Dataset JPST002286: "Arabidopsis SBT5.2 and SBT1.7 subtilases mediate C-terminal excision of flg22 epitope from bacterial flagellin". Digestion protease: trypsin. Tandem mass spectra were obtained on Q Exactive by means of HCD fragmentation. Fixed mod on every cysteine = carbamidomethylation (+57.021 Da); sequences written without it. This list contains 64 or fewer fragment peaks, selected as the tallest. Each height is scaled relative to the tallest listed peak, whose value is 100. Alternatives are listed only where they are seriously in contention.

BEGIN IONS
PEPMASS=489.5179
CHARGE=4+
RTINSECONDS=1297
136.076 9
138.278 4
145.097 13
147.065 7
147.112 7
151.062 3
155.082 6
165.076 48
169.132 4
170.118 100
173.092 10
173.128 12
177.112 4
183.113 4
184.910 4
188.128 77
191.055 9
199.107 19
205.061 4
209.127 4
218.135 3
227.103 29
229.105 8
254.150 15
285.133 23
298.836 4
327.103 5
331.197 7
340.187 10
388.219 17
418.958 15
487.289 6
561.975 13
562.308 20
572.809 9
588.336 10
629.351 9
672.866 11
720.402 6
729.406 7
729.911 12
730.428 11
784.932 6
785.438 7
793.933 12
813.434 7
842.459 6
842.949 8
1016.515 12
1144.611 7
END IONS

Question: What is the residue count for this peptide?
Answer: Length: 19 residues.

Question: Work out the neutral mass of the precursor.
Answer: 1954.042 Da, obtained as 4 × (m/z − 1.00728).

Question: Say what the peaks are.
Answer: 147.112 = y1 +K | 331.197 = y3 +PS | 388.219 = y4 +G | 487.289 = y5 +V | 588.336 = y6 +T | 1016.515 = y10 | 1144.611 = y11 +K | 572.809 = y11^2+ | 629.351 = y12^2+ +I | 672.866 = y13^2+ +S | 729.406 = y14^2+ +L | 793.933 = y15^2+ +E | 842.459 = y16^2+ +P | 561.975 = y16^3+ | 173.092 = b2 +AT | 720.402 = y14-18^2+ | 784.932 = y15-18^2+ | 155.082 = b2-18 | 254.150 = b3-18 | 145.097 = a2 | 340.187 = int. PEL | 562.308 = y16^3+ M+1 | 785.438 = y15-18^2+ M+1

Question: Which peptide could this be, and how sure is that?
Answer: ATVPELSIKGFSHTVGPSK - high, 99%

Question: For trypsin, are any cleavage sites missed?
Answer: Cleavage did not occur after K9; the total is 1.

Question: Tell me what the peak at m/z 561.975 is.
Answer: m/z 561.975 is labelled y16^3+, which refers to the last 16 residues (PELSIKGFSHTVGPSK), charge 3+.

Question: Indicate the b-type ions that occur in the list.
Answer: b2.